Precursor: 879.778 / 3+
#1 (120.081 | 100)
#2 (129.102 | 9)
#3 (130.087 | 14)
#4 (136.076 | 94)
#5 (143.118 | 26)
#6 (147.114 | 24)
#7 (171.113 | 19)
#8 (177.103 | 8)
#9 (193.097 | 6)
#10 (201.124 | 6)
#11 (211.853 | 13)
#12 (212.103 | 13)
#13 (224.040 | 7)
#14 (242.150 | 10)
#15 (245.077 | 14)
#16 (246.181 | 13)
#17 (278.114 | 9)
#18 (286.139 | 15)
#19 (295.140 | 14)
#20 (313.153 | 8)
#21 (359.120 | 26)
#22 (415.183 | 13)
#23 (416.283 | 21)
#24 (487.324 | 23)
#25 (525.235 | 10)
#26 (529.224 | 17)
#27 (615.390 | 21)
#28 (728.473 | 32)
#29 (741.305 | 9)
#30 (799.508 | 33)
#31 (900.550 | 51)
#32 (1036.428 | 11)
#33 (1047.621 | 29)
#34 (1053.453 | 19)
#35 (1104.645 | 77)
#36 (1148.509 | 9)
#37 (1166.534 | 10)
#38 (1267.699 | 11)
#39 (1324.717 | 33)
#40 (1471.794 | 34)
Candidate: AVDENPDPNTIFGYGFTALQAGLVK
Certainty: near certain
PTMs: none
Protein match: TPR repeat-containing protein YpiA (ypiA, P54389)
Order taken from the database: A1-V2, P6-D7, P8-T10, G22-L23
Ions assigned: 120.081 imm F, 136.076 imm Y, 1104.645 y11, 900.550 y9, 1471.794 y14, 1324.717 y13, 799.508 y8, 728.473 y7, 1047.621 y10, 359.120 int(DEN), 143.118 a2, 147.114 y1, 487.324 y5, 615.390 y6, 416.283 y4, 171.113 b2, 1053.453 b10, 529.224 b5, 286.139 b3, 245.077 int(DE), 295.140 int(PNT-H2O), 130.087 y1-NH3, 246.181 y2, 415.183 b4, 212.103 int(NP), 1036.428 b10-NH3, 1267.699 y12, 242.150 int(LQ), 1166.534 b11, 1148.509 b11-H2O, 129.102 y1-H2O, 278.114 int(GYG), 741.305 b7, 313.153 int(PNT)

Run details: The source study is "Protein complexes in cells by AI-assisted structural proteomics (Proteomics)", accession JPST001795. Organism(s): Bacillus subtilis subsp. subtilis str. 168. Cells lysed with lysozyme and sonication, proteins precipitated with chloroform/methanol, reduced, alkylated with acrylamide and digested with LysC/trypsin, then cleaned on C18 StageTips; 90 min reversed-phase nanoLC on a Q Exactive HF with HCD. enzyme=trypsin.